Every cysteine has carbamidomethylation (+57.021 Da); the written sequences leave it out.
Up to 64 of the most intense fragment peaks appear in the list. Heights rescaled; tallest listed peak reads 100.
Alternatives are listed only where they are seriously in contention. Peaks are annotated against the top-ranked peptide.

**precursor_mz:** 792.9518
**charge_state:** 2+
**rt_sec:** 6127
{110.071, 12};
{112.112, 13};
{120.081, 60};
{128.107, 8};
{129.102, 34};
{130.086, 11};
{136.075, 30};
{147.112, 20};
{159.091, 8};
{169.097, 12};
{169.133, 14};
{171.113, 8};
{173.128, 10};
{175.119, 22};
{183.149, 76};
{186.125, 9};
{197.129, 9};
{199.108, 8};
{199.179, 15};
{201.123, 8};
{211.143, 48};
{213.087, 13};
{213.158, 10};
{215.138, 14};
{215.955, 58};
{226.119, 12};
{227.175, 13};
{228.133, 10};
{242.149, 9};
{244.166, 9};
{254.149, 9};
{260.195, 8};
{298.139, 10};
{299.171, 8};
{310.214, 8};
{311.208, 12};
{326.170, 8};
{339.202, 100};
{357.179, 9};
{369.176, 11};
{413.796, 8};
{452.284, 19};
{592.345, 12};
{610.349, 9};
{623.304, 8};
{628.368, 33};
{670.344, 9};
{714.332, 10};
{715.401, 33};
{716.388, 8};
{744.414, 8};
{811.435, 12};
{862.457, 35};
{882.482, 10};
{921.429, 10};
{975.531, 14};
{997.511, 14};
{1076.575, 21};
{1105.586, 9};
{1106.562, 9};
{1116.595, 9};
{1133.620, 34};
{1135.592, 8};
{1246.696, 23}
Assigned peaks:
- b3, 339.20
- a2, 183.15
- immonium F, 120.08
- b2, 211.14
- y8, 862.46
- y11, 1133.62
- y1-18, 129.10
- y6, 628.37
- y7, 715.40
- y12, 1246.70
- y1, 147.11
- b4, 452.28
- int(TL), 215.14
- b6-18, 592.35
- int(PA), 169.10
- a3, 311.21
- y1-17, 130.09
- int(PAEA), 369.18
- int(PAE), 298.14
- int(LQ), 242.15
- int(TL-18), 197.13
- y11-17, 1116.60
- b6, 610.35
- y2, 260.20
- int(LG), 171.11
- int(QLG), 299.17
- y14(2+), 744.41
Peptide call: (+26)-ALQLGTLFSPAEALK - 0.90
PTMs: an acetaldehyde adduct on the N-terminus | Error: -2.0 ppm | Intensity explained: 59% | Backbone bonds with an ion: 10 of 14 | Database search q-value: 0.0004 | From protein: Enoyl-CoA delta isomerase 1, mitochondrial (Eci1, P42125) | Precursor neutral mass: 1583.889 Da | Order not shown by the fragments: G5-T6, P10-A13

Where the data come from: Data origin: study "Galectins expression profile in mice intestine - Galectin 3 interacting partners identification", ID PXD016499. Source organism: Mus musculus. Sample conditions: strain: C57BL/6; material: jejunum enterocytes. Digestion of the proteins employed trypsin. Spectra were acquired by HCD fragmentation.